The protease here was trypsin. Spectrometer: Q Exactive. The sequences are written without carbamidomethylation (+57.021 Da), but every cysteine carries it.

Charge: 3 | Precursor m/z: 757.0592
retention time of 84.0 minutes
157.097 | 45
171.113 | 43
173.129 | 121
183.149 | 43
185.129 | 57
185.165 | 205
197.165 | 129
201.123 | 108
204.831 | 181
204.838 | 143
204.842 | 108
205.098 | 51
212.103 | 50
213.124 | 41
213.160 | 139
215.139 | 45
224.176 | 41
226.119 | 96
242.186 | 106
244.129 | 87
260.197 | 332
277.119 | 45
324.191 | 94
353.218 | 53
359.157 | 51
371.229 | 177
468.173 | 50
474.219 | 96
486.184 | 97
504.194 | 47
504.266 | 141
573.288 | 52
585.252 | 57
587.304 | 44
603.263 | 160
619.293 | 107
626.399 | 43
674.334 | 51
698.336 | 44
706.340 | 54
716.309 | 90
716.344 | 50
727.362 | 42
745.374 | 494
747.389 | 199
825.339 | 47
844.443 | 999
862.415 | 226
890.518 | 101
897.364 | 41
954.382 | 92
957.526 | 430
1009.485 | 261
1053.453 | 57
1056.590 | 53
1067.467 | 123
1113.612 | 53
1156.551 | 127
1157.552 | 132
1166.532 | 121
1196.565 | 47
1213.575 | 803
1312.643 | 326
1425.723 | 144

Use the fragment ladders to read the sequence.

Precursor (3+) at m/z 757.0592: neutral mass 2268.156 Da.

y series | from C-terminus | start H2O + H+ (19.018):
y2 260.197: +241.179 = maybe K + L/I; order not shown
y4 504.266: +244.069 = maybe D + E, or M(+15.99) + P; order not shown
y5 619.293: +115.027 = D
y6 747.389: +128.096 = K
y7 862.415: +115.026 = D
y8 1009.485: +147.070 = F
y9 1156.551: +147.066 = F
y10 1213.575: +57.024 = G
y11 1312.643: +99.068 = V
y12 1425.723: +113.080 = L/I
MH+ - last y ion: 843.44 = residues not identified by this step

b ions read from the N-terminal end; the starting point is a proton (1.007):
b2 242.186: +241.179 = maybe K + L/I; order not shown
b3 371.229: +129.043 = E
b5 573.288: +202.059 = maybe A + M, or D + S; order not shown
b6 674.334: +101.046 = T
b7 745.374: +71.040 = A
b8 844.443: +99.069 = V
b9 957.526: +113.083 = L/I
b10 1056.590: +99.064 = V
b11 1113.612: +57.022 = G

Sequence with mass gaps: {241.179}E{202.059}TAVLVGFFDKD{244.069}{241.179}. Mass does not tell L from I, so L stands for either.

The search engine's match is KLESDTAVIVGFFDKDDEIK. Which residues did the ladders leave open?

KL accounts for the 241.179 gap (calc. 241.179).
SD accounts for the 202.059 gap (calc. 202.059).
DE accounts for the 244.069 gap (calc. 244.070).
IK accounts for the 241.179 gap (calc. 241.179).
Total: 2268.153 Da calculated, 2268.156 Da from the precursor.

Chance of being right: 0.99
Peaks accounted for: int(VG) at 157.097, int(AV) at 171.113, int(VI-CO) at 185.165, int(GF) at 205.098, int(VI) at 213.160, b2-H2O+ at 224.176, b2+ at 242.186, int(DK) at 244.129, y2+ at 260.197, b3-H2O+ at 353.218, int(DKD) at 359.157, b3+ at 371.229, y4+ at 504.266, b5+ at 573.288, y5+ at 619.293, b6+ at 674.334, b7-H2O+ at 727.362, b7+ at 745.374, y6+ at 747.389, b8+ at 844.443, y7+ at 862.415, b9+ at 957.526, y8+ at 1009.485, b10+ at 1056.590, b11+ at 1113.612, y9+ at 1156.551, y9+ isotope at 1157.552, y10+ at 1213.575, y11+ at 1312.643, y12+ at 1425.723